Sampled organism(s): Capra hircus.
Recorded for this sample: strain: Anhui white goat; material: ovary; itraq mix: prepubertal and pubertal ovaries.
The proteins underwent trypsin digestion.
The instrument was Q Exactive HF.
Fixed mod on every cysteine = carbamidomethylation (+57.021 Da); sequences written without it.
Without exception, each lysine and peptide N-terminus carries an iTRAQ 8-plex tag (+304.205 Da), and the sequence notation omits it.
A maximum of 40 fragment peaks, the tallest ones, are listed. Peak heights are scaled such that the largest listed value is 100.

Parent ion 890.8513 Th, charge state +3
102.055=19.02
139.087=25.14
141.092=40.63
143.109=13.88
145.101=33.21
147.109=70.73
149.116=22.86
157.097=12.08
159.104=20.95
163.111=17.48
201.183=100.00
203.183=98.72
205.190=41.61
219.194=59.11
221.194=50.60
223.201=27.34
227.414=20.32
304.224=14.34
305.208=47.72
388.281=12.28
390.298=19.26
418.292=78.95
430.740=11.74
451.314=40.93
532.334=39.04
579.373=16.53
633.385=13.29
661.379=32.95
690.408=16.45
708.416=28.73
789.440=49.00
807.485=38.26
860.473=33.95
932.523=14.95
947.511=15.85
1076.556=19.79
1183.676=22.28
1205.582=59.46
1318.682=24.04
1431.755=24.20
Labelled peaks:
mz,ion
102.055,immonium E
305.208,intact tag
390.298,a1
418.292,b1
451.314,y1
532.334,b2
579.373,y2
633.385,a3
661.379,b3
690.408,y3-H2O
708.416,y3
789.440,b4
807.485,y4
860.473,b5
932.523,b11++
947.511,b6
1076.556,b7
1205.582,b8
1318.682,b9
1431.755,b10
Best candidate: LNEQASEEILKVEQK
How sure: very high, 99%
Close rivals: none in contention
PTMs: only the fixed ones
Formula: C96[13C]21H200N29[15N]3O37
Monoisotopic mass: 2669.5368 Da
Precursor mass error: -1.8 ppm
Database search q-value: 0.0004
Residues the ladder does not order: none